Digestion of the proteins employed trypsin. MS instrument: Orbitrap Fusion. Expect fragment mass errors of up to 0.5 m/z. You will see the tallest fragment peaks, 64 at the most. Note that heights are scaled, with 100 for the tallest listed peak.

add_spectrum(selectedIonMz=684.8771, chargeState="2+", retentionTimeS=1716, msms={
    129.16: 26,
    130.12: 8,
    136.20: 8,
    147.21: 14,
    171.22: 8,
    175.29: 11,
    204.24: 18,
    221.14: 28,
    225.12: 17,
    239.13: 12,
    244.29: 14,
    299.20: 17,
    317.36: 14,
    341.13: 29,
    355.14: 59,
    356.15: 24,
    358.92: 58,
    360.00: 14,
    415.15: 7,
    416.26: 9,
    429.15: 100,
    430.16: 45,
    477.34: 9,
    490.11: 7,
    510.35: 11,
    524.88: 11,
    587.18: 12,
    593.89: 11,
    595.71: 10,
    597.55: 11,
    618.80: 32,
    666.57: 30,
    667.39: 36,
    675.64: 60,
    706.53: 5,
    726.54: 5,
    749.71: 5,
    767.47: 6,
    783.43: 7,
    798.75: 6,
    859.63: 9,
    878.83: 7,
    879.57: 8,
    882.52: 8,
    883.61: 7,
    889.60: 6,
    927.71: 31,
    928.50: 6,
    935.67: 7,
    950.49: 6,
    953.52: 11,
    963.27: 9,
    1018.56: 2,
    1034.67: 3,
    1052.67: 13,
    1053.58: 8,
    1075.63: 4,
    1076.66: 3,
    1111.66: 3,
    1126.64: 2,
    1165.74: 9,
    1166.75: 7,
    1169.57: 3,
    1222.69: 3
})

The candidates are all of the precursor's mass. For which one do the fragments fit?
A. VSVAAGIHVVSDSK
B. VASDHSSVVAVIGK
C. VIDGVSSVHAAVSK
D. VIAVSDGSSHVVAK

Answer: B

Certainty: 99%
Fragment annotation: y1-H2O 129.16; y1 147.21; b2 171.22; y2 204.24; y3 317.36; b4-H2O 355.14; y4 416.26; b10 2+ 477.34; b5 510.35; b6 597.55; parent-H2O 2+ 675.64; b8 783.43; y9 859.63; b9 882.52; b10-H2O 935.67; b10 953.52; b11-H2O 1034.67; b11 1052.67; b11 isotope 1053.58; y11 1111.66; b12 1165.74; b12 isotope 1166.75; b13 1222.69